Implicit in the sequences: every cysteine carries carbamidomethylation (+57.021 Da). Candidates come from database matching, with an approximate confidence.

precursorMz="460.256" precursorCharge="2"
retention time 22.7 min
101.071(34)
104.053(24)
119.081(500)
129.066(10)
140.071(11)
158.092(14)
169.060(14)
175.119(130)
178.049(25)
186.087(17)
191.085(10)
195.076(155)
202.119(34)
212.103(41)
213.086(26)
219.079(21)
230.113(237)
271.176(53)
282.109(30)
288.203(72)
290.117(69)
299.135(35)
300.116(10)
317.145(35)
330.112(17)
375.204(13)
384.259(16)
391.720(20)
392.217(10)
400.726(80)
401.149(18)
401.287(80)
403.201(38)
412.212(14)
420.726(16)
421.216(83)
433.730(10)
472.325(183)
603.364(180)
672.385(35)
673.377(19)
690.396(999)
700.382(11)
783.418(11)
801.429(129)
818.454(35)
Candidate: TQSMAIIR (0.99)
Explained intensity: 73%
Backbone bonds with an ion: 7 of 7
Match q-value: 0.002
Protein's organism: Schistosoma japonicum
Assignments: 101.071 -> Q immonium, 104.053 -> M immonium, 158.092 -> y1-NH3, 175.119 -> y1, 191.085 -> internal SM-CO, 202.119 -> a2, 212.103 -> b2-H2O, 213.086 -> b2-NH3, 219.079 -> internal SM, 230.113 -> b2, 271.176 -> y2-NH3, 288.203 -> y2, 290.117 -> internal SMA, 299.135 -> b3-H2O, 300.116 -> b3-NH3, 317.145 -> b3, 384.259 -> y3-NH3, 400.726 -> y7-H2O²⁺, 401.287 -> y3, 403.201 -> internal SMAI, 472.325 -> y4, 603.364 -> y5, 672.385 -> y6-H2O, 673.377 -> y6-NH3, 690.396 -> y6, 801.429 -> y7-NH3, 818.454 -> y7

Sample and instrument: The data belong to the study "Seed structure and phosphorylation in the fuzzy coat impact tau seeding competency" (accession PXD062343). Organism: Homo sapiens. Sample details: treatment: SAPK4 (MAPK13) kinase. The digest was prepared with trypsin. Instrument used: Orbitrap Exploris 480. Fragmentation used: HCD.